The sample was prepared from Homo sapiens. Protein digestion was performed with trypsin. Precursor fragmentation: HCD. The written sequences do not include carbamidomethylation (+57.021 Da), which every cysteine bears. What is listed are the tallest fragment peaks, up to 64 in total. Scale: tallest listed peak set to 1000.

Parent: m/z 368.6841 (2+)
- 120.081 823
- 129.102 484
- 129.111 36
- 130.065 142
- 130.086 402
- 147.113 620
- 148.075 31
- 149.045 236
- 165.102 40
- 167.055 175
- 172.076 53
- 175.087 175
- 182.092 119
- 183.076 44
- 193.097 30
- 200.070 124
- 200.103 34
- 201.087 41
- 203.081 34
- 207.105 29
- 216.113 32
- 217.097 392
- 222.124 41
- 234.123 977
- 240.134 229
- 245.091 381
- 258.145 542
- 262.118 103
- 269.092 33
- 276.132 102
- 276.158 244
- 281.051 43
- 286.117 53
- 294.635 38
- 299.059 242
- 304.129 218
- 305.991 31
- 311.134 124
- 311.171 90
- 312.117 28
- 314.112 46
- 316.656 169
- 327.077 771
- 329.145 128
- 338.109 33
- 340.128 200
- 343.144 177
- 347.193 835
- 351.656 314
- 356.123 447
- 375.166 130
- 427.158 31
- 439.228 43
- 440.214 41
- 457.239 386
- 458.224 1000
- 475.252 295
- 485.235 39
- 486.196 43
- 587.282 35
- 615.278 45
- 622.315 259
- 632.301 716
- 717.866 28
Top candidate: NFQAEK
Match confidence: secure
Mods: none; Elemental formula: C32H49N9O11; Error: -2.0 ppm; Cleavages seen: 5 of 5; Protein: Splicing factor YJU2 (YJU2, Q9BW85); Organism: Homo sapiens
Peak identities: 120.081 imm(F) | 129.102 y1-H2O | 130.086 y1-NH3 | 147.113 y1 | 183.076 int. AE-H2O | 200.103 int. QA | 201.087 int. AE | 234.123 a2 | 245.091 b2-NH3 | 258.145 y2-H2O | 262.118 b2 | 276.132 int. FQ | 276.158 y2 | 311.134 int. QAE-H2O | 329.145 int. QAE | 347.193 y3 | 457.239 y4-H2O | 458.224 y4-NH3 | 475.252 y4 | 622.315 y5